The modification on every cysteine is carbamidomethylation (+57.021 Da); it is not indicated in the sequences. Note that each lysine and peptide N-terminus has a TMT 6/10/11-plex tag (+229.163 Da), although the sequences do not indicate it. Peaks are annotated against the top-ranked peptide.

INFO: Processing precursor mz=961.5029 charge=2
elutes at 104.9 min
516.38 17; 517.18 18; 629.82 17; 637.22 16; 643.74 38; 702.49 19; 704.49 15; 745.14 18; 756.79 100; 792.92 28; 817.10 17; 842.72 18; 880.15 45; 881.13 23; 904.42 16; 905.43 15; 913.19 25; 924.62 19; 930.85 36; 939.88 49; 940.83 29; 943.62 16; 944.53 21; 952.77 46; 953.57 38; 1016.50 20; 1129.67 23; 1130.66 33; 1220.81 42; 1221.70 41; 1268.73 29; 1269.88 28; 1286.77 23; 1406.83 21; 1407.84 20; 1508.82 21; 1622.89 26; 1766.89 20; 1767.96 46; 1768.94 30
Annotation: b3 (516.38); y6 (637.22); b10(2+) (643.74); b4 (702.49); b12(2+) (756.79); b14(2+) (842.72); precursor-H2O(2+) (952.77); b8 (1016.50); b9 (1129.67); y12 (1220.81); b10-NH3 (1268.73); b10-NH3 13C (1269.88); y13 (1406.83); y13 13C (1407.84)
Shortlist: {"GQTWGGSLIRPEATGY": "fairly high"}
Formula: C83[13C]4H133N22[15N]O26 | Calculated monoisotopic mass: 1920.9897 Da | Error: +0.8 ppm | Bond coverage: 7 of 15 | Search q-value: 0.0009 | Measured neutral mass: 1920.991 Da | Residues whose order the peaks leave open: G1-T3, G5-L8, P11-E12, A13-T14, G15-Y16

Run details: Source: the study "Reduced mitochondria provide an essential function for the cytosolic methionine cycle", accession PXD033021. Sample from Paratrimastix pyriformis. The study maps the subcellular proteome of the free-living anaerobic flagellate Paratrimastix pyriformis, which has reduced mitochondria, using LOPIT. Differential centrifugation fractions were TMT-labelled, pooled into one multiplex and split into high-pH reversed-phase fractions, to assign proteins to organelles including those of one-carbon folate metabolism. Conditions of this sample: material: cells; tmt channels: differential centrifugation subcellular fractions (LOPIT). Protease for the digest: trypsin. Instrument and fragmentation method: Orbitrap Fusion, CID. Expect fragment mass errors of up to 0.5 m/z.